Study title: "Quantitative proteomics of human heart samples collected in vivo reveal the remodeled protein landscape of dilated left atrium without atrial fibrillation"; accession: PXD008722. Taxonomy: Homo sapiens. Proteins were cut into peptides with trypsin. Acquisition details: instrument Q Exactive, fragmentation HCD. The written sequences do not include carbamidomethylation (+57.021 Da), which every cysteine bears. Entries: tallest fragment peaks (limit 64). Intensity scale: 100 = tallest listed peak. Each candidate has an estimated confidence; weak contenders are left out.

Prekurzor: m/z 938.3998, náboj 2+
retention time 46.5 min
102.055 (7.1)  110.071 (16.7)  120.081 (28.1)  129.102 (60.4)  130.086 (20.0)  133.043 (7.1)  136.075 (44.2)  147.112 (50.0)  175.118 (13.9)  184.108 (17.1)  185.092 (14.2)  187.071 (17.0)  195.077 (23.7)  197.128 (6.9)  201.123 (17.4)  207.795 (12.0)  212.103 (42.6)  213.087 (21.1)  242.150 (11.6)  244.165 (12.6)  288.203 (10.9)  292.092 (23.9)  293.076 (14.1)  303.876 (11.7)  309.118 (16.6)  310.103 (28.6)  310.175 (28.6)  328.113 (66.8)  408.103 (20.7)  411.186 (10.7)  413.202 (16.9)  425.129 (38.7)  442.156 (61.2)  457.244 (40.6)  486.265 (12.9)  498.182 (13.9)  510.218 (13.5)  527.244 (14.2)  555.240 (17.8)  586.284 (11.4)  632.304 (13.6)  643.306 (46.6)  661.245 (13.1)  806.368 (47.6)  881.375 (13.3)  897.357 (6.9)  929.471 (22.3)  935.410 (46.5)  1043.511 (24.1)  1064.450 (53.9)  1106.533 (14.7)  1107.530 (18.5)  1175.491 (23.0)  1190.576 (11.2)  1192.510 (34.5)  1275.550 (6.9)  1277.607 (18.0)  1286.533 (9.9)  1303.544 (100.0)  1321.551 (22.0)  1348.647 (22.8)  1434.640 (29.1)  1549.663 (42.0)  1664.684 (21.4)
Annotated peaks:
- 147.112: y1+ +K
- 310.175: y2+ +Y
- 457.244: y3+ +F
- 586.284: y4+ +E
- 643.306: y5+ +G
- 806.368: y6+ +Y
- 935.410: y7+ +E
- 1064.450: y8+ +E
- 1192.510: y9+ +Q
- 1321.551: y10+ +T(fo)
- 1434.640: y11+ +I
- 1549.663: y12+ +D
- 1664.684: y13+ +D
- 881.375: y14++ +P
- 212.103: b2+ +NP
- 442.156: b4+ +DD
- 555.240: b5+ +I
- 129.102: y1-H2O+
- 130.086: y1-NH3+
- 1175.491: y9-NH3+
- 1303.544: y10-H2O+
- 195.077: b2-NH3+
- 309.118: b3-H2O+
- 310.103: b3-NH3+
- 425.129: b4-NH3+
- 184.108: a2+
- 527.244: a5+
- 185.092: internal PD-CO
- 187.071: internal GE
- 213.087: internal PD
- 328.113: internal PDD
- 102.055: E immonium
- 120.081: F immonium
- 136.075: Y immonium
Best match: NPDDIT(fo)QEEYGEFYK (90%)
Molecular formula: C83H114N18O32
Calculated mass: 1874.7847 Da
Matched intensity: 73%
Cleavages seen: 14 of 14
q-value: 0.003
Source protein: Heat shock protein HSP 90-beta (HSP90AB1, P08238)
Position in protein: 292-306
Species: Homo sapiens
Observed mass: 1874.785 Da